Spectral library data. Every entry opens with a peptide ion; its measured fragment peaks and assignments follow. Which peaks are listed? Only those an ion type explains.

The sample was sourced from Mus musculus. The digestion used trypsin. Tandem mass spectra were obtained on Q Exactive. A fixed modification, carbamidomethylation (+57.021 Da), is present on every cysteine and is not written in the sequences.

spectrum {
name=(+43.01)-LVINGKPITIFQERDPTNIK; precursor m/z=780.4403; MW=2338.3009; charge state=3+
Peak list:
120.081 : 1038 = F immonium; 129.102 : 4500 = a1
130.086 : 552 = y1-NH3; 147.113 : 1008 = y1
157.097 : 3250 = b1; 183.149 : 231 = int(PI-CO)
185.165 : 915 = int(VI-CO); 186.123 : 758 = int(GK)
211.143 : 264 = int(PI); 213.159 : 688 = int(VI)
228.134 : 207 = int(IN); 256.165 : 4399 = b2
260.197 : 285 = y2; 300.166 : 487 = int(NGK)
313.149 : 237 = int(PTN); 369.249 : 326 = b3
374.237 : 249 = y3; 572.339 : 3806 = y5
695.385 : 313 = y18³⁺; 884.490 : 602 = b15²⁺
929.011 : 1207 = y16²⁺; 977.526 : 304 = y17-NH3²⁺
1100.571 : 2484 = y9; 1247.639 : 388 = y10
1461.761 : 286 = y12; 1671.897 : 10000 = y14
1971.061 : 3694 = y17; 2084.138 : 2329 = y18
}
Estimated probability: 90%

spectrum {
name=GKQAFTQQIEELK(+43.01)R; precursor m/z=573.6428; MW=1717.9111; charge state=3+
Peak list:
101.071 : 3486 = Q immonium; 120.081 : 3713 = F immonium
175.119 : 3113 = y1; 186.123 : 2179 = b2
215.138 : 1107 = int(IE-CO); 230.113 : 1273 = int(TQ)
243.134 : 534 = int(IE); 257.124 : 561 = int(QQ)
346.219 : 723 = y2; 347.170 : 771 = int(QAF)
385.217 : 886 = b4; 442.275 : 777 = y3-NH3
459.302 : 1508 = y3; 469.253 : 630 = y11³⁺
532.287 : 1112 = b5; 571.322 : 930 = y4-NH3
588.345 : 4951 = y4; 615.328 : 840 = b6-H2O
700.358 : 4807 = y5-NH3; 717.388 : 10000 = y5
743.380 : 1056 = b7-H2O; 761.392 : 890 = b7
830.472 : 2756 = y6; 871.437 : 947 = b8-H2O
889.449 : 3232 = b8; 958.523 : 1179 = y7
}
Estimated probability: 90%